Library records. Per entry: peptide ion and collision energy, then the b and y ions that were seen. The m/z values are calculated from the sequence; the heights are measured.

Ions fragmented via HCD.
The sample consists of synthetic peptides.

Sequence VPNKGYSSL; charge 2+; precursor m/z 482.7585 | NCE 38
132.1019=100.0 [y1]
219.1339=76.0 [y2]
768.3887=71.0 [y7]
433.2243=59.0 [y8++]
865.4414=52.0 [y8]
654.3457=43.0 [y6]
197.1284=17.0 [b2]
306.1660=8.0 [y3]
220.1368=7.0 [b4++]
659.3511=6.0 [b6]
746.3832=6.0 [b7]
439.2664=5.0 [b4]
496.2878=5.0 [b5]
833.4152=4.0 [b8]
311.1714=3.0 [b3]
330.1792=3.0 [b6++]
469.2293=3.0 [y4]

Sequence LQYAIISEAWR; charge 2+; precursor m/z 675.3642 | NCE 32
1108.5786=100.0 [y9]
242.1499=67.0 [b2]
761.3940=56.0 [y6]
945.5153=48.0 [y8]
874.4781=42.0 [y7]
648.3100=35.0 [y5]
405.2133=17.0 [b3]
476.2504=11.0 [b4]
432.2354=10.0 [y3]
175.1190=8.0 [y1]
361.1983=5.0 [y2]
561.2780=5.0 [y4]
589.3344=4.0 [b5]
1236.6372=2.0 [y10]

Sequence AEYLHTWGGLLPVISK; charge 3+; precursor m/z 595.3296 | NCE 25
543.3501=100.0 [y5]
792.4509=64.0 [y14++]
201.0870=34.0 [b2]
272.1787=23.0 [y5++]
656.4341=22.0 [y6]
1128.5472=22.0 [b10]
1015.4632=14.0 [b9]
654.3771=13.0 [y12++]
883.5612=13.0 [y9]
328.7207=10.0 [y6++]
564.7773=9.0 [b10++]
856.9722=9.0 [y15++]
234.1448=8.0 [y2]
347.2289=8.0 [y3]
710.9192=8.0 [y13++]
826.5397=5.0 [y8]
364.1503=4.0 [b3]
508.2352=4.0 [b9++]
1069.6405=4.0 [y10]
446.2973=3.0 [y4]
621.3193=3.0 [b11++]
715.3409=3.0 [b6]
769.5182=3.0 [y7]
958.4418=3.0 [b8]
1170.6881=3.0 [y11]
1241.6313=3.0 [b11]
147.1128=2.0 [y1]
451.2138=2.0 [b7++]
614.2933=2.0 [b5]
901.4203=2.0 [b7]
479.7245=1.0 [b8++]

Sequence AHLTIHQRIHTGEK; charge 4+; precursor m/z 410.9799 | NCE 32
209.1033=100.0 [b2]
553.2967=56.0 [y9++]
484.7672=35.0 [y8++]
147.1128=33.0 [y1]
434.2245=28.0 [y4]
660.3625=28.0 [y11++]
322.1874=20.0 [b3]
333.1768=20.0 [y3]
609.8387=20.0 [y10++]
369.2002=18.0 [y9+++]
423.2350=14.0 [b4]
478.2722=11.0 [y12+++]
440.5775=8.0 [y11+++]
571.2834=8.0 [y5]
420.7379=7.0 [y7++]
536.3191=7.0 [b5]
276.1554=6.0 [y2]
479.2725=6.0 [b8++]
968.5272=6.0 [y8]
523.9584=5.0 [y13+++]
406.8949=4.0 [y10+++]
716.9046=4.0 [y12++]
286.1454=3.0 [y5++]
337.1927=3.0 [b6++]
403.2318=3.0 [b10+++]
498.9357=3.0 [b13+++]
673.3780=3.0 [b6]
684.3675=3.0 [y6]
436.9143=2.0 [b11+++]
455.9214=2.0 [b12+++]
604.3440=2.0 [b10++]
785.4341=2.0 [y13++]
1105.5861=2.0 [y9]
217.6159=1.0 [y4++]

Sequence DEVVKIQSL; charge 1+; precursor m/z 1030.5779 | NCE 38
245.0768=100.0 [b2]
344.1452=66.0 [b3]
684.3926=10.0 [b6]
443.2137=8.0 [b4]
588.3715=4.0 [y5]
132.1019=2.0 [y1]
347.1925=2.0 [y3]
812.4512=1.0 [b7]

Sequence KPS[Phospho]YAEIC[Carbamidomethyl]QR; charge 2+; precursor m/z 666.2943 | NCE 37
226.1550=100.0 [b2]
939.4353=94.0 [y7]
776.3719=52.0 [y6]
576.2922=39.0 [y4]
705.3348=28.0 [y5]
175.1190=27.0 [y1]
463.2082=21.0 [y3]
303.1775=6.0 [y2]
756.2964=3.0 [b6]

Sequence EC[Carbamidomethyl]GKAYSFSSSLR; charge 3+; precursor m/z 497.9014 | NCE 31
549.2991=100.0 [y5]
462.2671=54.0 [y4]
696.3675=21.0 [y6]
375.2350=18.0 [y3]
783.3995=13.0 [y7]
175.1190=11.0 [y1]
601.8118=7.0 [y11++]
288.2030=5.0 [y2]
681.8271=5.0 [y12++]
1017.5000=5.0 [y9]
946.4629=4.0 [y8]
275.1532=3.0 [y5++]
290.0805=3.0 [b2]
348.6874=2.0 [y6++]
573.3011=2.0 [y10++]
796.3294=2.0 [b7]
231.6372=1.0 [y4++]

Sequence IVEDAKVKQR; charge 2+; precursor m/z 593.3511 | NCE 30
487.2749=100.0 [y8++]
973.5425=94.0 [y8]
536.8091=80.0 [y9++]
213.1598=45.0 [b2]
844.4999=35.0 [y7]
530.3409=32.0 [y4]
175.1190=29.0 [y1]
658.4359=29.0 [y5]
729.4730=29.0 [y6]
422.7536=26.0 [y7++]
365.2401=21.0 [y6++]
431.2725=19.0 [y3]
1072.6110=10.0 [y9]
303.1775=9.0 [y2]
457.2293=9.0 [b4]
528.2664=8.0 [b5]
755.4298=8.0 [b7]
342.2024=6.0 [b3]
329.7216=4.0 [y5++]
656.3614=4.0 [b6]

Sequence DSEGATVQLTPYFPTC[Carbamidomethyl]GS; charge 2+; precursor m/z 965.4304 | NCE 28
521.2025=100.0 [y5]
928.3869=61.0 [y8]
668.2708=31.0 [y6]
1029.4346=20.0 [y9]
323.1020=19.0 [y3]
901.4261=13.0 [b9]
1002.4738=13.0 [b10]
660.2835=9.0 [b7]
561.2151=7.0 [b6]
788.3421=7.0 [b8]
460.1674=6.0 [b5]
424.1497=3.0 [y4]
1270.5773=3.0 [y11]

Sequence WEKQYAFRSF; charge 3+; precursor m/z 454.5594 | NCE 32
556.2878=100.0 [y4]
627.3250=80.0 [y5]
790.3882=43.0 [y6]
918.4468=27.0 [y7]
409.2194=24.0 [y3]
166.0863=13.0 [y1]
444.2242=8.0 [b3]
572.2827=8.0 [b4]
523.7745=6.0 [y8++]
253.1183=5.0 [y2]
588.2958=5.0 [y9++]
316.1292=4.0 [b2]
278.6476=2.0 [y4++]
735.3461=2.0 [b5]
314.1661=1.0 [y5++]

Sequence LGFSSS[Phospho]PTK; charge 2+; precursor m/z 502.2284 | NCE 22
890.3655=100.0 [y8]
686.2756=69.0 [y6]
833.3441=61.0 [y7]
417.1757=57.0 [y7++]
171.1128=38.0 [b2]
599.2437=20.0 [y5]
318.1812=16.0 [b3]
345.2133=9.0 [y3]
147.1128=7.0 [y1]
405.2133=6.0 [b4]
512.2116=5.0 [y4]
445.6864=4.0 [y8++]
857.3441=1.0 [b8]

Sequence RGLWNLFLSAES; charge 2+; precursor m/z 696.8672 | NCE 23
1000.5727=100.0 [b8]
644.3458=74.3 [b11++]
1158.6418=64.8 [b10]
887.4886=58.1 [b7]
500.7900=54.1 [b8++]
1087.6047=44.6 [b9]
544.3060=43.2 [b9++]
235.0925=41.9 [y2]
393.1616=37.8 [y4]
740.4202=36.5 [b6]
444.2480=27.0 [b7++]
506.2457=20.3 [y5]
579.8246=20.3 [b10++]
306.1296=18.9 [y3]
653.3141=12.2 [y6]
627.3362=9.5 [b5]
513.2932=6.8 [b4]
106.0499=4.1 [y1]
370.7137=4.1 [b6++]
327.2139=2.7 [b3]
766.3981=2.7 [y7]
1287.6844=2.7 [b11]
880.4411=1.4 [y8]

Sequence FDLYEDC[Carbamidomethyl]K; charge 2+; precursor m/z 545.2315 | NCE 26
714.2763=100.0 [y5]
827.3604=96.0 [y6]
263.1026=81.0 [b2]
551.2130=51.0 [y4]
942.3873=46.0 [y7]
307.1435=36.0 [y2]
376.1867=23.0 [b3]
422.1704=19.0 [y3]
414.1838=10.0 [y6++]
147.1128=3.0 [y1]
539.2500=2.0 [b4]
783.3196=1.0 [b6]

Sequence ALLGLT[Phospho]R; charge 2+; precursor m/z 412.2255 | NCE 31
185.1284=100.0 [b2]
526.2385=70.0 [y4]
639.3226=66.0 [y5]
175.1190=27.0 [y1]
320.1649=6.0 [y5++]